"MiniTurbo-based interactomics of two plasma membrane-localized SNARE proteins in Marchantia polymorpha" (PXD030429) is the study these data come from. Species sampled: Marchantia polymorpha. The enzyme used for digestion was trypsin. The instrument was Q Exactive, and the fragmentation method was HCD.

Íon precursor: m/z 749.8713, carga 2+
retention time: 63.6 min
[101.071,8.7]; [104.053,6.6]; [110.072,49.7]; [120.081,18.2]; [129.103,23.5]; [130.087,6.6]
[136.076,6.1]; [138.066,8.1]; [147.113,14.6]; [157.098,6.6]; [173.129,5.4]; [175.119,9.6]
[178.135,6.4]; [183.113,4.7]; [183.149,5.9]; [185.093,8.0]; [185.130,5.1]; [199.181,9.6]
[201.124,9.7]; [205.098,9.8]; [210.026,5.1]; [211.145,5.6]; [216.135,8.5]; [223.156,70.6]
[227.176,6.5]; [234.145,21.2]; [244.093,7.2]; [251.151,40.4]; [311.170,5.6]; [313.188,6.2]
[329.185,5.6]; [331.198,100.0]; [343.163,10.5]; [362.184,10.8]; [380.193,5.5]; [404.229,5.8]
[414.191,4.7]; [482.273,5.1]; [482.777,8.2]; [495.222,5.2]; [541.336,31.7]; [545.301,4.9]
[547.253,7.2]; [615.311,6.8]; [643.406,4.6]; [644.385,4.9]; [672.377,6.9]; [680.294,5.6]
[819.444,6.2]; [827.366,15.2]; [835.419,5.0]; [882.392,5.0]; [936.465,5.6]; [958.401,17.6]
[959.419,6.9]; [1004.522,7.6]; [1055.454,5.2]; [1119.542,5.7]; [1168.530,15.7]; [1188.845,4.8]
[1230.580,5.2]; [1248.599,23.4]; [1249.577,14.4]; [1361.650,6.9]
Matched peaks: 104.053 imm(M); 110.072 imm(H); 120.081 imm(F); 129.103 y1-H2O; 130.087 y1-NH3; 147.113 y1; 157.098 internal PS-CO; 183.149 internal PL-CO; 185.093 internal PS; 211.145 internal PL; 216.135 y2-H2O; 223.156 a2; 234.145 y2; 251.151 b2; 313.188 y3-H2O; 331.198 y3; 362.184 b3-H2O; 380.193 b3; 414.191 b7++; 495.222 b4; 541.336 y5; 672.377 y6; 680.294 b6; 819.444 y7; 827.366 b7; 958.401 b8; 1004.522 y9; 1055.454 b9; 1119.542 y10; 1168.530 b10; 1230.580 y11-H2O; 1248.599 y11
Peptide: HIEDNAFMPLPSK
Confidence in the match: confident
Modifications: none
Formula: C67H103N17O20S
Monoisotopic mass: 1497.7286 Da
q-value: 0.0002